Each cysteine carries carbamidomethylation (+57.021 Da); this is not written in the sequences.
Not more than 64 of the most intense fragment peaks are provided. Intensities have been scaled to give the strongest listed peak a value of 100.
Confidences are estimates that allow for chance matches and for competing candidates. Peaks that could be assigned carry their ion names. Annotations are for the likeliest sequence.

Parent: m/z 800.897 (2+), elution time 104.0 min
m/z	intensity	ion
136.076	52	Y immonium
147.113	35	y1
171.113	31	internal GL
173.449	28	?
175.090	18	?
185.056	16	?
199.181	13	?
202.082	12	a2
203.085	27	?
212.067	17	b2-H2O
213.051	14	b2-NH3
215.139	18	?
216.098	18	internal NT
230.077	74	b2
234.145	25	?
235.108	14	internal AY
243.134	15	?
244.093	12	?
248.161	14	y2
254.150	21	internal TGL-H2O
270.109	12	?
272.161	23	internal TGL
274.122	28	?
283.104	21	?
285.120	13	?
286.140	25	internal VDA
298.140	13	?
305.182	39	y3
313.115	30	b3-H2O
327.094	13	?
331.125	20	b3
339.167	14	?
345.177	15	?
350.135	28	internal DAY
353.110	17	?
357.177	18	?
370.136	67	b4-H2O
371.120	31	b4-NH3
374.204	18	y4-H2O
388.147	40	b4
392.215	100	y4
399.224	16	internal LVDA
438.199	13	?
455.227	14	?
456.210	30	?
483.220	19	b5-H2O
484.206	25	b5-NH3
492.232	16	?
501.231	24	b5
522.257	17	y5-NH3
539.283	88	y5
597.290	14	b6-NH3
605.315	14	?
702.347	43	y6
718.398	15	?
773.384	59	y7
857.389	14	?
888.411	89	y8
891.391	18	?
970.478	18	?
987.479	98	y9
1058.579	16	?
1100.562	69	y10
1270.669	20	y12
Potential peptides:
  DNTGLLVDAYFSGTK | almost certain
Mods: none | Bonds covered: 13 of 14 | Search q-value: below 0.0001 | Source protein: Glycerol kinase (glpK, Q8RHZ9) | Organism: Fusobacterium nucleatum | Order taken from the database: D1-N2

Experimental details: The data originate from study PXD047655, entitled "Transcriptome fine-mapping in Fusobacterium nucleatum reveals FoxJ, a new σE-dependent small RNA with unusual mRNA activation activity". Derived from Fusobacterium nucleatum subsp. nucleatum ATCC 23726. Conditions of this sample: strain: ATCC 23726; material: cells; genome: NZ_CP028109.1. The proteins had been digested by trypsin. The instrument was Orbitrap Fusion, and the fragmentation method was HCD.